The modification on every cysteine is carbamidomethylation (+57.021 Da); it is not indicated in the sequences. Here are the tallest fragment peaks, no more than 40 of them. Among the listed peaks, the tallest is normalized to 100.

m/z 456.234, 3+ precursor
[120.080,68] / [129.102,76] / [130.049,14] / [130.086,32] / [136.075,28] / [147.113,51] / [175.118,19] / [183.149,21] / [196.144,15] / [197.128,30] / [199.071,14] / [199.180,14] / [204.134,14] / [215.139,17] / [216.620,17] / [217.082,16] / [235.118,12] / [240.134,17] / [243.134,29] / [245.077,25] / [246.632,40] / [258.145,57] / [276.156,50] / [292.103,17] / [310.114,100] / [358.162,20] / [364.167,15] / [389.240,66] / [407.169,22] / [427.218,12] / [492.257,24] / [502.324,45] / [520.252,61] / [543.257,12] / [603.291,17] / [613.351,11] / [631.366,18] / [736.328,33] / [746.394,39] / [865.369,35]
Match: DGHPITDELLEK
Est. probability: 0.99
PTMs: none; Chemical formula: C59H95N15O22; Species: Mus musculus
Identified fragments: 129.10 [y1-H2O]; 130.09 [y1-NH3]; 147.11 [y1]; 197.13 [int(IT-H2O)]; 199.07 [int(TD-H2O)]; 215.14 [int(IT)]; 217.08 [int(TD)]; 235.12 [int(HP)]; 243.13 [int(EL)]; 245.08 [int(DE)]; 258.15 [y2-H2O]; 276.16 [y2]; 292.10 [b3-H2O]; 310.11 [b3]; 358.16 [int(DEL)]; 389.24 [y3]; 407.17 [b4]; 427.22 [int(PITD)]; 492.26 [a5]; 502.32 [y4]; 520.25 [b5]; 603.29 [b6-H2O]; 613.35 [y5-H2O]; 631.37 [y5]; 736.33 [b7]; 746.39 [y6]; 865.37 [b8]

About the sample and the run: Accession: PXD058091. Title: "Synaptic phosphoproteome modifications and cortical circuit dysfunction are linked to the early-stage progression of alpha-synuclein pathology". The sample is from Mus musculus. Sample conditions: strain: C57; material: sensorimotor cortex homogenate; treatment: alpha-synuclein preformed fibrils; time: 3 months post-injection; extract: phosphopeptide enrichment (PolyMAC). The peptides result from digestion with trypsin. The fragmentation method was HCD, and the measurements were made on Orbitrap Fusion Lumos.